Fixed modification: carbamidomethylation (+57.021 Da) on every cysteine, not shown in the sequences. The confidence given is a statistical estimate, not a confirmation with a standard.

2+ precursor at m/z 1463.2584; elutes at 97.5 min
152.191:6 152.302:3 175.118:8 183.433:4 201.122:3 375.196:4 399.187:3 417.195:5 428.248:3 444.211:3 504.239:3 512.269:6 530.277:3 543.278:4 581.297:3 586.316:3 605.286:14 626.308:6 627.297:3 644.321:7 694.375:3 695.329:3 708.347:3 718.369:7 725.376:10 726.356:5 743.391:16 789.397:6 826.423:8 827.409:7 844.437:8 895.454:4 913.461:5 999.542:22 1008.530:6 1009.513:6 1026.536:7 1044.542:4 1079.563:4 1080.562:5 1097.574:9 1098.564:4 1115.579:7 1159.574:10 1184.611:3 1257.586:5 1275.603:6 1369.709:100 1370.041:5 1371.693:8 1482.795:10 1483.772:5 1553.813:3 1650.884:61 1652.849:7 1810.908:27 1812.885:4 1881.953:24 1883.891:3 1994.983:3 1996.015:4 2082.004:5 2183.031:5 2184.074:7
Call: SIDTLNVTSLACPALPLCPLAITEAER
ID confidence: 99%
Mods: only the fixed ones
Monoisotopic mass: 2924.4987 Da
Cleavages seen: 20 of 26
Residues whose order the peaks leave open: S1-I2, D3-T4, S9-L10, P16-L17, P19-L20, A25-E26
Assigned peaks:
mz,ion
175.118,y1
375.196,y3
504.239,y4
605.286,y5
718.369,y6
789.397,y7
999.542,y9
1159.574,y10
1369.709,y12
1482.795,y13
1553.813,y14
1650.884,y15
1810.908,y16
1881.953,y17
201.122,b2
417.195,b4
530.277,b5
644.321,b6
743.391,b7
844.437,b8
1044.542,b10
1115.579,b11
1275.603,b12
399.187,b4-H2O
512.269,b5-H2O
626.308,b6-H2O
627.297,b6-NH3
725.376,b7-H2O
726.356,b7-NH3
826.423,b8-H2O
827.409,b8-NH3
913.461,b9-H2O
1026.536,b10-H2O
1097.574,b11-H2O
1098.564,b11-NH3
428.248,int. TLNV

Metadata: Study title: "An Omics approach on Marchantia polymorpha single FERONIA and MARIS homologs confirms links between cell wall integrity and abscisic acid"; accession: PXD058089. Species: Marchantia polymorpha. Experimental condition: run type: fraction series; material: thallus with rhizoids; pooled conditions: Tak-1, Tak-2, Mpfer-1, Mpmri-1; extract: strong cation exchange fractionation; fraction: SCX fraction 5. The digesting enzyme was trypsin. Precursors were fragmented using HCD; instrument: Q Exactive Plus.